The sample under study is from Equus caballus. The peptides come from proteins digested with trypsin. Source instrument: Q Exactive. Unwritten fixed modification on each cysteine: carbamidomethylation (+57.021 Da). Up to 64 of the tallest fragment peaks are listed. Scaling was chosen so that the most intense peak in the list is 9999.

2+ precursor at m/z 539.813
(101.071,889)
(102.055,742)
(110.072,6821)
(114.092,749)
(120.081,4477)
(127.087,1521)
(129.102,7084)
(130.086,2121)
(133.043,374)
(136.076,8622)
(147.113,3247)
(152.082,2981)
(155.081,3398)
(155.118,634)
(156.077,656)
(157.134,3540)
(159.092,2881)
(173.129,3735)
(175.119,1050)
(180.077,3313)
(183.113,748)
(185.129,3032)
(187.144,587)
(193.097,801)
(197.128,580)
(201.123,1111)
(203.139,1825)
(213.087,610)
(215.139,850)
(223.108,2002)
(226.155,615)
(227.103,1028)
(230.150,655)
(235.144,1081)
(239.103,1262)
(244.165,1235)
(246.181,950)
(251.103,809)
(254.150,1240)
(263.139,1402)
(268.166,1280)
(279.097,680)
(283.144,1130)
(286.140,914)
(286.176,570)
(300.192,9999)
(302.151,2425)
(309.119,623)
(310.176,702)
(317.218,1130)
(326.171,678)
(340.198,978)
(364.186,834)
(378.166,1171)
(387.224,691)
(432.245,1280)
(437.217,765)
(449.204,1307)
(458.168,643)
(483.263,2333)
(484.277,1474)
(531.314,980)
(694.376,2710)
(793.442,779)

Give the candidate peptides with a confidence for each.
LATVYVDAVK [0.99]

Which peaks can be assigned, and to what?
129.102 y_1-H2O
130.086 y_1-NH3
136.076 immonium Y
147.113 y_1
157.134 a_2
185.129 b_2
246.181 y_2
268.166 b_3-H2O
286.140 int. VDA
286.176 b_3
300.192 y_3-NH3
317.218 y_3
364.186 int. TVY
378.166 int. YVD
432.245 y_4
449.204 int. YVDA
531.314 y_5
694.376 y_6
793.442 y_7

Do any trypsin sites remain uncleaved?
No.

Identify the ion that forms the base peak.
Peak at m/z 300.192, assigned y_3-NH3: the last 3 residues (AVK), charge 1+ after loss of ammonia.

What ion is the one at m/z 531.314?
You are looking at y_5 at m/z 531.314, which corresponds to the last 5 residues (VDAVK), charge 1+.